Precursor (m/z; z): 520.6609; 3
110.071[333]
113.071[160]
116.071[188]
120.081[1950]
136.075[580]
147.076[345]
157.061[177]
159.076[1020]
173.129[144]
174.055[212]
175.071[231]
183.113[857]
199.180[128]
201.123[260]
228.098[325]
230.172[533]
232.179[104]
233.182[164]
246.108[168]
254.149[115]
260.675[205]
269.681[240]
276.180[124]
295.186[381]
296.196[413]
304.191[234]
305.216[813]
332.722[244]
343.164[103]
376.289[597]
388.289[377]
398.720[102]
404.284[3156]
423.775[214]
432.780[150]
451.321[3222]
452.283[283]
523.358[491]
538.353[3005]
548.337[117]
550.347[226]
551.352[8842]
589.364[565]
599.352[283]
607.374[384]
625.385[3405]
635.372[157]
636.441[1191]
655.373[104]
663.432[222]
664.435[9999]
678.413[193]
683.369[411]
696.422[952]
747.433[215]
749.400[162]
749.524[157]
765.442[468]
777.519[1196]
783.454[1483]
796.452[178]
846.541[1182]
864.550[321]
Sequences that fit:
  [TMTpro]-VFLISASSK[TMTpro] (99%)
Formula: C60[13C]14H124N12[15N]4O19 | Theoretical neutral mass: 1558.9580 Da | Precursor mass error: +1.9 ppm | Intensity explained: 86% | Taxon: Homo sapiens | Order taken from the database: none
Fragment ions: 120.081 imm(F), 147.076 SS-CO internal, 157.061 SS-H2O internal, 159.076 SA internal, 173.129 IS-CO internal, 175.071 SS internal, 183.113 IS-H2O internal, 201.123 IS internal, 228.098 SAS-H2O internal, 246.108 SAS internal, 260.675 y2-H2O++, 269.681 y2++, 304.191 y3-H2O++, 305.216 tag ion, 376.289 a1, 404.284 b1, 451.321 y1, 523.358 a2, 538.353 y2, 551.352 b2, 607.374 y3-H2O, 625.385 y3, 636.441 a3, 664.435 b3, 678.413 y4-H2O, 696.422 y4, 749.524 a4, 765.442 y5-H2O, 777.519 b4, 783.454 y5, 846.541 b5-H2O, 864.550 b5

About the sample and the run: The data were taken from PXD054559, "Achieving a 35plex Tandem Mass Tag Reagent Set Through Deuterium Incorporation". Sample origin: Homo sapiens. Sample conditions: material: cells. The protease used was trypsin. Fragmentation technique: HCD.